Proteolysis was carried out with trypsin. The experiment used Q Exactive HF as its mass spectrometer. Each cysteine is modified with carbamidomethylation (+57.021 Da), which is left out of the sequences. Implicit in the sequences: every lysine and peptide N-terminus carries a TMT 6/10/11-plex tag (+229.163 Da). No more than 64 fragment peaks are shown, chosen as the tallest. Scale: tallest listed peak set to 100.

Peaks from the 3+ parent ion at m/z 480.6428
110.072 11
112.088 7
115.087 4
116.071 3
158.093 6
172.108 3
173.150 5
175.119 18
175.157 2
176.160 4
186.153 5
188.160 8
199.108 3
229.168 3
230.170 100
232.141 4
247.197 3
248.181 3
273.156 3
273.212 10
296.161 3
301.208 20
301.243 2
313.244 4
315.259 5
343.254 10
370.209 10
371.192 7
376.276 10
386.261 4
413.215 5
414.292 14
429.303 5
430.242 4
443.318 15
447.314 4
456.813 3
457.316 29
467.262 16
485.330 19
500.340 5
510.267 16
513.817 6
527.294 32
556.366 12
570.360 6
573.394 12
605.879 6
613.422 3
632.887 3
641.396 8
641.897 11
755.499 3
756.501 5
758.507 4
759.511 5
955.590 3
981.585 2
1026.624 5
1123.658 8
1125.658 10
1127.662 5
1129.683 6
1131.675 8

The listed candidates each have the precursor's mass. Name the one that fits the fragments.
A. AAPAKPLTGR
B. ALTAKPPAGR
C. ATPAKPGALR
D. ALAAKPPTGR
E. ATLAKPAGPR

Answer: D (ALAAKPPTGR). Per candidate, the matched b and y ions number 4 for A, 7 for B, 3 for C, 13 for D and 4 for E.

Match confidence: 0.99
Fragment ions: 112.088 immonium R-NH3, 158.093 y1-NH3, 175.119 y1, 230.170 tag ion, 232.141 y2, 273.212 a1, 296.161 internal-PPT, 301.208 b1, 413.215 y4-NH3, 414.292 b2, 430.242 y4, 457.316 b5^2, 485.330 b3, 500.340 internal-AAK, 510.267 y5-NH3, 513.817 y8^2, 527.294 y5, 556.366 b4, 570.360 y9^2, 613.422 internal-LAAK, 955.590 y7, 1026.624 y8